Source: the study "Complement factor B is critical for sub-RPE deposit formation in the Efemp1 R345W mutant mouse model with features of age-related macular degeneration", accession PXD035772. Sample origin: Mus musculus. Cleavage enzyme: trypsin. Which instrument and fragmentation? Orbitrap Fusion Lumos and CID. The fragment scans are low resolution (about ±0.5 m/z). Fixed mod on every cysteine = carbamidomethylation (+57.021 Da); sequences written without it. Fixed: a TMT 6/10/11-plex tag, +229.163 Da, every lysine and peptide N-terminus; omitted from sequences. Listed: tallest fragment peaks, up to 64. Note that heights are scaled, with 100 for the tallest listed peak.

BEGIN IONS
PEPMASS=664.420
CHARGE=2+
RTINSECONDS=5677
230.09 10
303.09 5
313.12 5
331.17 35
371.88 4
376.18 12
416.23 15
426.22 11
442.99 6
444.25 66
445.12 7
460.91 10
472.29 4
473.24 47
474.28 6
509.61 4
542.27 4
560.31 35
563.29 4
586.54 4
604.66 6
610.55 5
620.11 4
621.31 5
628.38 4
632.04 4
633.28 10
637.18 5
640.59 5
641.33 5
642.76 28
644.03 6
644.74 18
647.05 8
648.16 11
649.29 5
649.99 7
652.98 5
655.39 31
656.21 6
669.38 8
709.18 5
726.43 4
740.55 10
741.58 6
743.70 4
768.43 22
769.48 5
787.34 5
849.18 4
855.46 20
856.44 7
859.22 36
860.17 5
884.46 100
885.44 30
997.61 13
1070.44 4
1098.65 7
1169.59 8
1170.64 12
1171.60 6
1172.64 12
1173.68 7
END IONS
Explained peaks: {"884.46": "y(6)", "444.25": "b(2)", "473.24": "y(2)", "331.17": "b(1)", "560.31": "y(3)", "655.39": "p-H2O²⁺", "885.44": "y(6)+i", "768.43": "b(5)", "855.46": "b(6)", "416.23": "a(2)", "997.61": "y(7)", "376.18": "y(1)", "426.22": "b(2)-H2O", "669.38": "b(4)", "445.12": "b(2)+i", "856.44": "b(6)+i", "474.28": "y(2)+i", "787.34": "y(5)", "303.09": "a(1)", "542.27": "y(3)-H2O"}
Top hit: TLPQVSPK
Estimated confidence: very high, 99%
PTMs: only the fixed ones
Calculated mass: 1326.8277 Da
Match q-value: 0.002
Source protein: Synaptopodin 2-like protein (Synpo2l, Q8BWB1)
Location: 694-701
Observed mass: 1326.825 Da
Order taken from the database: none